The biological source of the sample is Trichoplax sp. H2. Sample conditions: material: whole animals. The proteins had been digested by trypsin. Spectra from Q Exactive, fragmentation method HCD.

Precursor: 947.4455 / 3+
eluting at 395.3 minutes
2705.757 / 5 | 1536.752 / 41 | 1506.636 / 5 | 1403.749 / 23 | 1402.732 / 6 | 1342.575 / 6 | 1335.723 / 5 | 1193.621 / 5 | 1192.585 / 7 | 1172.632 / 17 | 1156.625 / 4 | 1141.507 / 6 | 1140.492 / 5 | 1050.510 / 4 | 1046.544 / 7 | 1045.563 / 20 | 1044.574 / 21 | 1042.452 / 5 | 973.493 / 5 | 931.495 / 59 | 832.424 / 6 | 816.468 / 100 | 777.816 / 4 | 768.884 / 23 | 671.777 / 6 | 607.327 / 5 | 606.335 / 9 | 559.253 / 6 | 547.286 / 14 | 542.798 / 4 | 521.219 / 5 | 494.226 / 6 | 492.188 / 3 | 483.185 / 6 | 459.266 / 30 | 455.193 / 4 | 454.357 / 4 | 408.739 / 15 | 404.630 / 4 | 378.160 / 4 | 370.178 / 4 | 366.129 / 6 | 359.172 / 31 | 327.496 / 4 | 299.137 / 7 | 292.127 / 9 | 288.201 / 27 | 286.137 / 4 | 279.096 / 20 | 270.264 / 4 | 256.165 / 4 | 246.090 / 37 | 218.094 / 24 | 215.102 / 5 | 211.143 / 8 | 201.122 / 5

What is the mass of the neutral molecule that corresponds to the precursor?
2839.315 Da [(m/z − 1.00728) × 3].

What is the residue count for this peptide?
Length: 24 residues.

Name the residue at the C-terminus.
R, arginine.

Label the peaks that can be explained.
- 288.201: y2
- 459.266: y4
- 606.335: y5
- 816.468: y7
- 408.739: y7²⁺
- 931.495: y8
- 1044.574: y9
- 1172.632: y10
- 1335.723: y11
- 559.253: b5
- 521.219: b9²⁺
- 1140.492: b10
- 1342.575: b12
- 671.777: b12²⁺
- 455.193: b8-NH3²⁺
- 211.143: internal PL
- 215.102: internal DV
- 279.096: internal YD
- 292.127: internal YQ
- 366.129: internal SDY
- 483.185: internal DFGY

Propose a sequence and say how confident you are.
SPMKDFGYDVSDYYQIDPLFGNLR, probability 99%

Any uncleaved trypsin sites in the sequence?
1: after K4.

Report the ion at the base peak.
m/z 816.468 represents y7, namely the last 7 residues (PLFGNLR), charge 1+.

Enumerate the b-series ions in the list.
b5, b9, b10 and b12.